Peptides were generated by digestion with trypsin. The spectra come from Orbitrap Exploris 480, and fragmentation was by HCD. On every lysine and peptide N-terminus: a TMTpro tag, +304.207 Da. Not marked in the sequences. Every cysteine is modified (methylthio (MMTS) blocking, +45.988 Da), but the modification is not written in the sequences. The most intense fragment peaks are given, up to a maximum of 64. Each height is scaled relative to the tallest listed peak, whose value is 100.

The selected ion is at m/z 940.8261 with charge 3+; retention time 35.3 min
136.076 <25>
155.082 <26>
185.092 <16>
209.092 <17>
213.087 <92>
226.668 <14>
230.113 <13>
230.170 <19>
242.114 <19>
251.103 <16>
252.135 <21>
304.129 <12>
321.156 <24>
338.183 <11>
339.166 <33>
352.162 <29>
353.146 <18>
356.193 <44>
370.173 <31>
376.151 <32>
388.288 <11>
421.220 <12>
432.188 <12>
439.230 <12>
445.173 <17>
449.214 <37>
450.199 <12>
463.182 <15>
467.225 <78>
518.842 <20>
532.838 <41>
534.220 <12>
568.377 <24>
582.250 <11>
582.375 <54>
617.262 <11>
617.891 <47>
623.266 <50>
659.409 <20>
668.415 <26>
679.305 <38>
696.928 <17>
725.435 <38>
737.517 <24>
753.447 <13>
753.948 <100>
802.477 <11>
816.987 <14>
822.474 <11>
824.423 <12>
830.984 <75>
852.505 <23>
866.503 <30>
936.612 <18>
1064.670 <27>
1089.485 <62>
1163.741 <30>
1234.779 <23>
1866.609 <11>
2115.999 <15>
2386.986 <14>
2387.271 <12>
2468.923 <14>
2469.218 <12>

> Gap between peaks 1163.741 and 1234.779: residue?
Subtraction gives 71.038, which matches the residue mass of alanine (A) (71.037).

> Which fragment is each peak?
623.266: y6; 1089.485: y11; 737.517: b1 +K; 936.612: b3 +QA; 1064.670: b4 +Q; 532.838: b4++; 1163.741: b5 +V; 582.375: b5++; 1234.779: b6 +A; 617.891: b6++; 668.415: b7++ +T; 696.928: b8++ +G; 725.435: b9++ +G; 753.948: b10++ +G; 802.477: b11++ +P; 830.984: b12++ +G; 866.503: b13++ +A; 230.113: y3-H2O; 659.409: b7-H2O++; 822.474: b12-NH3++; 155.082: internal-GP; 185.092: internal-PD-CO; 213.087: internal-PD; 242.114: internal-PGS; 251.103: internal-YS; 252.135: internal-PPG; 339.166: internal-PPGS; 370.173: internal-PGSQ; 376.151: internal-PDY; 463.182: internal-PDYS; 467.225: internal-PPGSQ; 534.220: internal-PDYSA; 582.250: internal-PGSQPD; 136.076: imm(Y)

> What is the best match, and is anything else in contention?
KQAQVATGGGPGAPPGSQPDYSAA
ID confidence: near certain, 99%

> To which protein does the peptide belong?
Far upstream element-binding protein 2 (KHSRP, Q92945), residues 654 to 677.

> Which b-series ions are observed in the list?
b1, b3, b4, b5, b6, b7, b8, b9, b10, b11, b12 and b13.

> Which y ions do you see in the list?
y6 and y11.